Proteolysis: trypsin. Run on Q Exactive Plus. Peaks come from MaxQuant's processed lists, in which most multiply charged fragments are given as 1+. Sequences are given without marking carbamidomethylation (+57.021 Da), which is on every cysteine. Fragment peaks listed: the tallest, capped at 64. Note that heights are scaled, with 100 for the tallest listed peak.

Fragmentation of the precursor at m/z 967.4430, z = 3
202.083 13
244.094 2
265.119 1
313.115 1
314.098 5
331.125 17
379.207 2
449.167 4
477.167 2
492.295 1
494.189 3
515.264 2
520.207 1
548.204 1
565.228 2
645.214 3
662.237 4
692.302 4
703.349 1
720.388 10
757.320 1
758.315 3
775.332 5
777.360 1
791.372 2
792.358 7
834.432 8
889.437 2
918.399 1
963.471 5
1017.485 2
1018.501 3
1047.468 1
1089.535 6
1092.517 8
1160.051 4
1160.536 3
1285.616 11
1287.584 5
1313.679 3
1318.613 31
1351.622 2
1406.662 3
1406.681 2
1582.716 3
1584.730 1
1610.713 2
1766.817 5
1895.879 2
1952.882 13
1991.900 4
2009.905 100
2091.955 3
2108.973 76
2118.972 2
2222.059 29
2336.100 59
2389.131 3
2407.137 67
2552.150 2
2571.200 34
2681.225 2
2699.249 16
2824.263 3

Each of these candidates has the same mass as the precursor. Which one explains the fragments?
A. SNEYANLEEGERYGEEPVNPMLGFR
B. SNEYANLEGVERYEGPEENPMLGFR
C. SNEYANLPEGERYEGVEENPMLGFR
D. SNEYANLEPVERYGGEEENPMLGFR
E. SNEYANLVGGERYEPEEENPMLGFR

E = SNEYANLVGGERYEPEEENPMLGFR. Compare the matched b and y ions: 15 for A, 17 for B, 17 for C, 17 for D and 24 for E.

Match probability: 99%
Annotation: b2 = 202.08 | int. NE = 244.09 | b3-H2O = 313.12 | b3-NH3 = 314.10 | b3 = 331.13 | y3 = 379.21 | b4-NH3 = 477.17 | y4 = 492.30 | b4 = 494.19 | b5-NH3 = 548.20 | b5 = 565.23 | b6-NH3 = 662.24 | y6 = 720.39 | b7-NH3 = 775.33 | b7 = 792.36 | y7 = 834.43 | y8 = 963.47 | y9 = 1092.52 | y20-NH3 2+ = 1160.05 | y22 2+ = 1285.62 | y11 = 1318.61 | b14 = 1582.72 | y13 = 1610.71 | y14 = 1766.82 | y15 = 1895.88 | y16 = 1952.88 | y17-H2O = 1991.90 | y17 = 2009.91 | y18-NH3 = 2091.96 | y18 = 2108.97 | y19 = 2222.06 | y20 = 2336.10 | y21-H2O = 2389.13 | y21 = 2407.14 | y23-H2O = 2681.23 | y23 = 2699.25